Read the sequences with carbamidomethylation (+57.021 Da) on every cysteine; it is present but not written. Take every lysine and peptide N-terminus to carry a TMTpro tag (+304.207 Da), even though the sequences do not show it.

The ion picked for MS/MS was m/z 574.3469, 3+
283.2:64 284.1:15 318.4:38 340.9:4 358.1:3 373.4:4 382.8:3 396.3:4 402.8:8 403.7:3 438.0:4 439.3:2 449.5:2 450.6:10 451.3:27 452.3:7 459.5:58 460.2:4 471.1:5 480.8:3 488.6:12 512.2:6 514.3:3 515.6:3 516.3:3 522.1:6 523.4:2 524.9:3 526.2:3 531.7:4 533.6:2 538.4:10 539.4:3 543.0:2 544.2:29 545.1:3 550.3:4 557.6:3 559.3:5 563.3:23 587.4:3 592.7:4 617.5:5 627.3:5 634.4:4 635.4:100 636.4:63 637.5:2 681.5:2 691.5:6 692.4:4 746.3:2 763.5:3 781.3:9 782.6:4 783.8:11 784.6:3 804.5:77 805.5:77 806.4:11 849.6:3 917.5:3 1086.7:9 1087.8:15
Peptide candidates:
* LICLPGQPSK [99%]
PTMs: only the fixed ones | Molecular formula: C65[13C]14H135N15[15N]4O20S | Calculated mass: 1720.0203 Da | Bond coverage: 6 of 9 | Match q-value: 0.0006 | Species: Homo sapiens | Observed mass: 1720.019 Da
Fragment ions:
451.3	y1+
538.4	y2+
635.4	y3+
318.4	y3++
763.5	y4+
917.5	y6+
459.5	y6++
691.5	b3+
804.5	b4+
1086.7	b7+
544.2	b7++
617.5	y3-H2O+
452.3	y1+ M+1
539.4	y2+ M+1

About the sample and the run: Origin (species): Homo sapiens. Sample conditions: strain: HEK293T; material: cell lysate, soluble fraction after heating; treatment: thermal gradient 42-62 °C (PISA); fraction: 3. Digestion enzyme: trypsin. How were the spectra acquired? On Orbitrap Eclipse, using CID. Fragment masses are of low resolution, good to about 0.5 m/z.